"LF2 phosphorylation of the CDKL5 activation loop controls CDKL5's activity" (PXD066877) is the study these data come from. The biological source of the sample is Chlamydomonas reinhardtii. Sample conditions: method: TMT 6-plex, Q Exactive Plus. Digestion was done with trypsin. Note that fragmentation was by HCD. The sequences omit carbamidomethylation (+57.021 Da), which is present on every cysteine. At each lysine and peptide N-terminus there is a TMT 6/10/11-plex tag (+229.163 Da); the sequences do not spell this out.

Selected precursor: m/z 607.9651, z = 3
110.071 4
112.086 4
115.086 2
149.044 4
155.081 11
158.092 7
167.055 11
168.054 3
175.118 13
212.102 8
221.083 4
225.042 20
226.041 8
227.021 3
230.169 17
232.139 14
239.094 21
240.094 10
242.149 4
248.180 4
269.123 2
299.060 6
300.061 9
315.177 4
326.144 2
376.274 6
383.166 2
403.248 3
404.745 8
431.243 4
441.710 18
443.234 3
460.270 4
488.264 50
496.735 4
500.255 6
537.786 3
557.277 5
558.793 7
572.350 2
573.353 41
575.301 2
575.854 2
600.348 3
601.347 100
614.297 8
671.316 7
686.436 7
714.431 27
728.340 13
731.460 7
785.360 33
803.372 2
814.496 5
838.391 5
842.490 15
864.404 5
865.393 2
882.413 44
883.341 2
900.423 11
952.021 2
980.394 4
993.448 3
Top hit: GGSGLLQPGGGGGGGAT(ph)GR (very high)
Modifications: phosphorylation on T17 | Formula: C68[13C]4H122N24[15N]O28P | Monoisotopic mass: 1820.8733 Da | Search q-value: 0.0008 | Protein match: Uncharacterized protein (CHLRE_08g372350v5, A8JEU9) | Location: 124-142 | Measured neutral mass: 1820.873 Da | Order not fixed by the main ion series: G1-S3, G9-T17
Peak annotations:
m/z 112.086: imm(R-NH3)
m/z 155.081: internal-PG
m/z 158.092: y1-NH3
m/z 175.118: y1
m/z 212.102: internal-PGG
m/z 230.169: whole tag
m/z 232.139: y2
m/z 242.149: internal-LQ
m/z 269.123: internal-PGGG
m/z 315.177: y3-H3PO4
m/z 326.144: internal-PGGGG
m/z 383.166: internal-PGGGGG
m/z 403.248: a3
m/z 431.243: b3
m/z 441.710: y12-H3PO4++
m/z 443.234: y5-H3PO4
m/z 460.270: a4
m/z 488.264: b4
m/z 500.255: y6-H3PO4
m/z 557.277: y7-H3PO4
m/z 573.353: a5
m/z 575.301: precursor-H3PO4+++
m/z 601.347: b5
m/z 614.297: y8-H3PO4
m/z 671.316: y9-H3PO4
m/z 686.436: a6
m/z 714.431: b6
m/z 728.340: y10-H3PO4
m/z 785.360: y11-H3PO4
m/z 814.496: a7
m/z 842.490: b7
m/z 882.413: y12-H3PO4
m/z 883.341: y11
m/z 980.394: y12